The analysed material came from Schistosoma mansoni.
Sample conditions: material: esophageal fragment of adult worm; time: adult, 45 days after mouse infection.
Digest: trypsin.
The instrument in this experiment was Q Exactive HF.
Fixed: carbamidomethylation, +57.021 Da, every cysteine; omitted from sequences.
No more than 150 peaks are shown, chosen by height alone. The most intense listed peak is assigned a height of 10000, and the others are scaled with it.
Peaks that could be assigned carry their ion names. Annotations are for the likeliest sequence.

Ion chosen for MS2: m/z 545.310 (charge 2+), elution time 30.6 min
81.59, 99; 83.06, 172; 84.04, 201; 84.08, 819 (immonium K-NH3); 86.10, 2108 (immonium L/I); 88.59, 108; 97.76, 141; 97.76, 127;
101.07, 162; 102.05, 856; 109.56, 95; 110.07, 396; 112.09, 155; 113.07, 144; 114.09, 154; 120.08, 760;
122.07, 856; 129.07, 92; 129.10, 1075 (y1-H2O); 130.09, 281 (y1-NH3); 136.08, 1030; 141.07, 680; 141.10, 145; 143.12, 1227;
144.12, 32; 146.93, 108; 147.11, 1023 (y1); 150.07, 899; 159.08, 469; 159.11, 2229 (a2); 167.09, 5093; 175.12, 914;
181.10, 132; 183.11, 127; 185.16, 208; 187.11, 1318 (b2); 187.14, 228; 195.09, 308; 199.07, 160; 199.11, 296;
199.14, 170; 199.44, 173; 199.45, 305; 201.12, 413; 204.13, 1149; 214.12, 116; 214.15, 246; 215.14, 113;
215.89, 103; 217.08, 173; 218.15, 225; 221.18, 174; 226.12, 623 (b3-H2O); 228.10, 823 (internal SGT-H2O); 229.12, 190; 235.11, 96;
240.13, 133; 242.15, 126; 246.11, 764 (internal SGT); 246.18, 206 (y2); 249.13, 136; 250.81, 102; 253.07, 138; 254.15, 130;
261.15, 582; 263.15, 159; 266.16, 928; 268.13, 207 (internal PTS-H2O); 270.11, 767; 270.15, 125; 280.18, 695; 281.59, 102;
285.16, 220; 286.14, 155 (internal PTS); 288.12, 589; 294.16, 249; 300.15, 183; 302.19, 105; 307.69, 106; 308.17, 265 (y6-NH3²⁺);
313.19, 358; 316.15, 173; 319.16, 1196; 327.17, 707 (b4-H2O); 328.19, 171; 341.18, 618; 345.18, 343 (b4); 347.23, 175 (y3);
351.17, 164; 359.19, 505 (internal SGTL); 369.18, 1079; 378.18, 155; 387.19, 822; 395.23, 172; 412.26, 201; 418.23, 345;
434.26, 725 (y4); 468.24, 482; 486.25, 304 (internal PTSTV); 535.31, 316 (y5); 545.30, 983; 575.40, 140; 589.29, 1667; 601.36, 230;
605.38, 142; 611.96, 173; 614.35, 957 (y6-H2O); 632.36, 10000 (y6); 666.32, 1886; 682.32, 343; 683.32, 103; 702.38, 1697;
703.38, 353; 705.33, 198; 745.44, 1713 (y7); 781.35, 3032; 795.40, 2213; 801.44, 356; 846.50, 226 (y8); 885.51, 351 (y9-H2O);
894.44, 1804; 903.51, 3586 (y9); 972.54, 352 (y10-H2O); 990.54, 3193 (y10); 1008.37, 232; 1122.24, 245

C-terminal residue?
That is lysine (K).

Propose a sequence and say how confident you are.
VSGTLPTSTVK 0.99
Likely also present: ASEVLGNVDGK (2+), giving b2 159.08, y2 204.13, b3 288.12, y3 319.16, b4 387.19, y4 418.23, y6 589.29, y7 702.38, y8 801.44